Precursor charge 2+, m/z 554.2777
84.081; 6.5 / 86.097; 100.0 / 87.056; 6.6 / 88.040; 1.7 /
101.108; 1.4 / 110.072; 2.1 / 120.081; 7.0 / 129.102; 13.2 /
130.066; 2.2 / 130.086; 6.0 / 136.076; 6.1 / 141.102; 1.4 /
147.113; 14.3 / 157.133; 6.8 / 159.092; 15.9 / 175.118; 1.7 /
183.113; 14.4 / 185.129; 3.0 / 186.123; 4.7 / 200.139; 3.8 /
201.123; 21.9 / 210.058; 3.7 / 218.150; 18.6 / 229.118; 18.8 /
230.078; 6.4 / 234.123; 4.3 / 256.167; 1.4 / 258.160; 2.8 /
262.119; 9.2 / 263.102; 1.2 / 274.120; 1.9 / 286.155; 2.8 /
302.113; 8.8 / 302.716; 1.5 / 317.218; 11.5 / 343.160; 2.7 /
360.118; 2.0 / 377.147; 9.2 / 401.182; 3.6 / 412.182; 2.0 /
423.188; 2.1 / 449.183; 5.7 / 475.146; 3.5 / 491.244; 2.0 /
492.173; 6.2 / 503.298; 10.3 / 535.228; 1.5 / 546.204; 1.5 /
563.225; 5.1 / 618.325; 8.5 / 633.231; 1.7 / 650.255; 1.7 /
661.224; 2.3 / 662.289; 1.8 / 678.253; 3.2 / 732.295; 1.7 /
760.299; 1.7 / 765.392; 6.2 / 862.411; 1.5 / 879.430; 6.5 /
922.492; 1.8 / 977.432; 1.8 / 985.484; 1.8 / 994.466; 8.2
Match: LDNFDWVAK [0.99]
Chemical formula: C52H74N12O15; Precursor mass error: +1.1 ppm; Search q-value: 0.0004; Protein: ATPase family AAA domain-containing protein 3 (atad-3, Q20748); Position in protein: 505-513; Taxon: Caenorhabditis elegans
Fragment annotation:
imm(K-NH3): 84.081
imm(L/I): 86.097
imm(N): 87.056
imm(D): 88.040
imm(K): 101.108
imm(F): 120.081
y1-H2O: 129.102
y1-NH3: 130.086
y1: 147.113
imm(W): 159.092
y2-H2O: 200.139
a2: 201.123
y2: 218.150
b2: 229.118
int. DN: 230.078
int. NF-CO: 234.123
int. WV-CO: 258.160
int. NF: 262.119
int. FD: 263.102
int. DW-CO: 274.120
int. WV: 286.155
int. DW: 302.113
y3: 317.218
b3: 343.160
int. DNF: 377.147
int. DWV: 401.182
int. FDW: 449.183
int. DNFD: 492.173
y4: 503.298
int. NFDW: 563.225
y5: 618.325
y6: 765.392
y7-NH3: 862.411
y7: 879.430
y8-NH3: 977.432
y8: 994.466

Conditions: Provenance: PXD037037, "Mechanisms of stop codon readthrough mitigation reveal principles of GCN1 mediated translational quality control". Species in the dataset: Caenorhabditis elegans and Homo sapiens. Digest: trypsin. Instrument: Q Exactive HF (fragmentation by HCD).